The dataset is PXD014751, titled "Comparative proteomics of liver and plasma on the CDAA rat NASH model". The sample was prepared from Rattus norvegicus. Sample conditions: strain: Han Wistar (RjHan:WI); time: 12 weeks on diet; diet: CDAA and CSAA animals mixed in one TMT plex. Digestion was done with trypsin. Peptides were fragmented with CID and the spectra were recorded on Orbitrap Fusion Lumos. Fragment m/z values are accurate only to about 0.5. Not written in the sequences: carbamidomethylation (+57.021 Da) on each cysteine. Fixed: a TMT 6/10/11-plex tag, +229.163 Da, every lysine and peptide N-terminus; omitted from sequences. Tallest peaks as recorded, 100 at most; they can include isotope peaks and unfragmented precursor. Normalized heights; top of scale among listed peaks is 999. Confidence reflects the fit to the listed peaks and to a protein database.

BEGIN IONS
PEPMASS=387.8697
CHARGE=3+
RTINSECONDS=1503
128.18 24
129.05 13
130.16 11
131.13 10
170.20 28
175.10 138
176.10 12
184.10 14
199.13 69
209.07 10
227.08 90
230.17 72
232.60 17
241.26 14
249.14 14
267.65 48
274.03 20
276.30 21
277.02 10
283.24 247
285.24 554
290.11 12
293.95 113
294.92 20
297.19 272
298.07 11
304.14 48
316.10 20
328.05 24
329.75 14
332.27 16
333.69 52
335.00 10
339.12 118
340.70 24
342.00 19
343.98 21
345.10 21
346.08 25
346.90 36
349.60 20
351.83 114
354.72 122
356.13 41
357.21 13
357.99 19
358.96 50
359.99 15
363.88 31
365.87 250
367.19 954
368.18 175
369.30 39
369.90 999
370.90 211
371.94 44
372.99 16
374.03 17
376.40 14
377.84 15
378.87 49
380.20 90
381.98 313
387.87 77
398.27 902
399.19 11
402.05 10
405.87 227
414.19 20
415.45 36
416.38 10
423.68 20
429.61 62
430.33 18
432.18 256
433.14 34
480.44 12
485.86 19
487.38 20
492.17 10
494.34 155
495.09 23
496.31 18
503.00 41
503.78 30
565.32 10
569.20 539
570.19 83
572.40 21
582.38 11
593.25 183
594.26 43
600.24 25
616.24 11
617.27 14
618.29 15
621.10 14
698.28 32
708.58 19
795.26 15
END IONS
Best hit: HPEHQER [0.99]
PTMs: only the fixed ones
Molecular formula: C46[13C]4H77N16[15N]O15
Error: -1.5 ppm
Matched intensity: 56%
Bond coverage: 6 of 6
Order not fixed by the main ion series: none
Assigned peaks: y1 (175.10); y4²⁺ (285.24); b3²⁺ (297.19); y2 (304.14); a1 (339.12); b4²⁺ (365.87); b1 (367.19); b1+i (368.18); parent-H2O³⁺ (381.98); y6²⁺ (398.27); y3 (432.18); y3+i (433.14); b6²⁺ (494.34); y4 (569.20); y4+i (570.19); b3 (593.25); b3+i (594.26); y5 (698.28)